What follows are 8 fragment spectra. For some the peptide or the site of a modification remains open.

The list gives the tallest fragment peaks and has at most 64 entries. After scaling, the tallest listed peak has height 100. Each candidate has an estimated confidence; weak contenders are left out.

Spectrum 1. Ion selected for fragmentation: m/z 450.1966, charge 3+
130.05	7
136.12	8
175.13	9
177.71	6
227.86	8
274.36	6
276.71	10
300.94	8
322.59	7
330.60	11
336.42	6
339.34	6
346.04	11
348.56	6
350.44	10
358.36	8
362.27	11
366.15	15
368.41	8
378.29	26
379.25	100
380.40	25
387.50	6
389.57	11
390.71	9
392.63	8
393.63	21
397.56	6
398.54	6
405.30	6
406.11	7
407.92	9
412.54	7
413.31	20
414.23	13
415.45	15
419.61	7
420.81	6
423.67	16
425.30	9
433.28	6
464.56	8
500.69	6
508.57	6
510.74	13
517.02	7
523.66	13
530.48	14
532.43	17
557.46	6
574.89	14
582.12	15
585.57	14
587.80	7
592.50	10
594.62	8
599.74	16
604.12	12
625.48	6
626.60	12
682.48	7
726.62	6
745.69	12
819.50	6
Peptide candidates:
  YWS[+79.9663]RSSSHTR selected as M+2, low
  YWSRSS[+79.9663]SHTR selected as M+2, very low
  YWSRSSS[+79.9663]HTR selected as M+2, very low
  Y[+79.9663]WSRSSSHTR selected as M+2, very low
Explained peaks (first sequence): {"y1": 175.13, "y3": 413.31, "b3": 517.02, "y9++": 592.50}

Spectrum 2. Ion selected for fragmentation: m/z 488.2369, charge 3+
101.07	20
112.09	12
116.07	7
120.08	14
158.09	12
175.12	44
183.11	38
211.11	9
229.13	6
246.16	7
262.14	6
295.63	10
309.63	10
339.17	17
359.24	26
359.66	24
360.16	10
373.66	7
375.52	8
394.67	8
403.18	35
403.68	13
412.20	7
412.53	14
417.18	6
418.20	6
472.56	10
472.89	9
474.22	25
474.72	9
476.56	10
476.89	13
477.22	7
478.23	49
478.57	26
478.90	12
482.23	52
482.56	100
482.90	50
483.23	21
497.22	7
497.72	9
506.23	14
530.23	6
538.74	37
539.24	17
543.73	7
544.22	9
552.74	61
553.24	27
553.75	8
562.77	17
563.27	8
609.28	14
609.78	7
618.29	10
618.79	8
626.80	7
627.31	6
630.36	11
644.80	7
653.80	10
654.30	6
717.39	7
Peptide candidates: unidentified

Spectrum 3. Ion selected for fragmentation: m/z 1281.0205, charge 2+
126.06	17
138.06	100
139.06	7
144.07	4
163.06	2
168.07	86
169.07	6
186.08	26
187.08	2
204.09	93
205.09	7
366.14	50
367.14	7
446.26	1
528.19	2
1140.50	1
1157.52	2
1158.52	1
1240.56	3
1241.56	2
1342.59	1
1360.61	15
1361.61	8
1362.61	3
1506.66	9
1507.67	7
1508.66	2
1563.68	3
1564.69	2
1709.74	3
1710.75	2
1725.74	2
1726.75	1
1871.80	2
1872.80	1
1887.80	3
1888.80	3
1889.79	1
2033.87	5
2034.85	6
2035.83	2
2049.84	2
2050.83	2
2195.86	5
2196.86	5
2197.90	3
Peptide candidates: unidentified

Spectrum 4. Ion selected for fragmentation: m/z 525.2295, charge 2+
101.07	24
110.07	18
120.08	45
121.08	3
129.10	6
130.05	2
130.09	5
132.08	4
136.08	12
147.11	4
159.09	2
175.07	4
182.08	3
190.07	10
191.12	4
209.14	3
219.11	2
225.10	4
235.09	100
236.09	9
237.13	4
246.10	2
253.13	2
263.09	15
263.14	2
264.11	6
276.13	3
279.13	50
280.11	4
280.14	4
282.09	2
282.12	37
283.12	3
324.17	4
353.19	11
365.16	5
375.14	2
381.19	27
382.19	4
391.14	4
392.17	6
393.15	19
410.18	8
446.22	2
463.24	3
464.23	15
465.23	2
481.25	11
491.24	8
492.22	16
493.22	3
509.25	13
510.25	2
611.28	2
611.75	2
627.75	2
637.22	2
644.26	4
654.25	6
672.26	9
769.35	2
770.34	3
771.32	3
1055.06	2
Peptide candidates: no confident match

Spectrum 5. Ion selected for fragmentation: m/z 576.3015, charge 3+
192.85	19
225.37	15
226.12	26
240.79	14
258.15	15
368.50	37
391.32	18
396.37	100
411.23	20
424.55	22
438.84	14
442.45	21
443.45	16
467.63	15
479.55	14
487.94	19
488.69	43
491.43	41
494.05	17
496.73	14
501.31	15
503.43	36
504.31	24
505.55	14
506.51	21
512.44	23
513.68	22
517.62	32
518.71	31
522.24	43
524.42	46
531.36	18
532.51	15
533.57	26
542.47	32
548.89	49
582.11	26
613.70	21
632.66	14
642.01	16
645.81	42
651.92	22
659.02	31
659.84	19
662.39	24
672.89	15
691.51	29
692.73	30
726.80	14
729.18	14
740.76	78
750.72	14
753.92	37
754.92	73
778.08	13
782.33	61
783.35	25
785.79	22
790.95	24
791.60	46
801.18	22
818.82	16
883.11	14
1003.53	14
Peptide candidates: no confident match

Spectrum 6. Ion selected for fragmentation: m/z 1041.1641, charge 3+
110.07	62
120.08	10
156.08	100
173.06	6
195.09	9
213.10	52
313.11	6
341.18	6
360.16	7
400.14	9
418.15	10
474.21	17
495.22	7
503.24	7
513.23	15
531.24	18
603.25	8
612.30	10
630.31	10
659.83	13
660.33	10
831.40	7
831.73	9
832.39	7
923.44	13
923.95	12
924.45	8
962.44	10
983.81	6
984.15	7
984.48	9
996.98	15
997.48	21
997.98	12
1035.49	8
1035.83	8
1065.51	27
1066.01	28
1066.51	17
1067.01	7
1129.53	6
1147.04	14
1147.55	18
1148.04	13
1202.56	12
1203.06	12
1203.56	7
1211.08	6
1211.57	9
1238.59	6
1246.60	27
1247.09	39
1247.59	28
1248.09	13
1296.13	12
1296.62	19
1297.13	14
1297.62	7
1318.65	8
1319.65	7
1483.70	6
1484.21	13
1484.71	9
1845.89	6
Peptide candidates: no confident match

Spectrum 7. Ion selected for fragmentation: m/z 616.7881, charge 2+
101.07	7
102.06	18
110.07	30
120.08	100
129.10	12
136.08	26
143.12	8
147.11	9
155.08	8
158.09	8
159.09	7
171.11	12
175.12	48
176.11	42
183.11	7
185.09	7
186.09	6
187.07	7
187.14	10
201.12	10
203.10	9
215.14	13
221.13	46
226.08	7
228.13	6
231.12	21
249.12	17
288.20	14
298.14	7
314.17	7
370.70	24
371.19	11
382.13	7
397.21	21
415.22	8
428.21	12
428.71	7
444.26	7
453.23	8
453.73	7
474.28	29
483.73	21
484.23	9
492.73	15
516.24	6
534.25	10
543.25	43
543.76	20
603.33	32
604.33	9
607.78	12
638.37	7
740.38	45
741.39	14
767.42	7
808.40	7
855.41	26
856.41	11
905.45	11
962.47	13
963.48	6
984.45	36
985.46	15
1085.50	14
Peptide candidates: unknown

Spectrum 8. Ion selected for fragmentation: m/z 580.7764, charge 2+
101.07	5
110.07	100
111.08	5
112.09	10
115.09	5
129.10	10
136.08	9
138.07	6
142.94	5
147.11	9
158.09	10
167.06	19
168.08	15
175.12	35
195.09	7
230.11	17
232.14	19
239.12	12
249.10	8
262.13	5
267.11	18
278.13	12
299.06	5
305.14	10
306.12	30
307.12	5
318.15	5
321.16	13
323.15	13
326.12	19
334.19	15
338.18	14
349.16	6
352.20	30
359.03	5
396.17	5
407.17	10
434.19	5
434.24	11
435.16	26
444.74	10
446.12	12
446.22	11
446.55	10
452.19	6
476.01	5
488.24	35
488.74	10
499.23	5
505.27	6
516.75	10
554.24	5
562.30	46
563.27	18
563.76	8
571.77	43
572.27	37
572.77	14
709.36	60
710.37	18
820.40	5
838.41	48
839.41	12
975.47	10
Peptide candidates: unknown

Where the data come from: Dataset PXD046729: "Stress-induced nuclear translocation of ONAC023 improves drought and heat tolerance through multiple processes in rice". The sample was taken from Oryza sativa. Seedlings crosslinked with EGS and formaldehyde, proteins extracted and immunoprecipitated with anti-FLAG magnetic beads, eluted, briefly run on SDS-PAGE, in-gel trypsin digestion; LC-MS/MS on Orbitrap Velos Pro. The instrument in this experiment was LTQ Orbitrap Velos. Expect fragment mass errors of up to 0.5 m/z.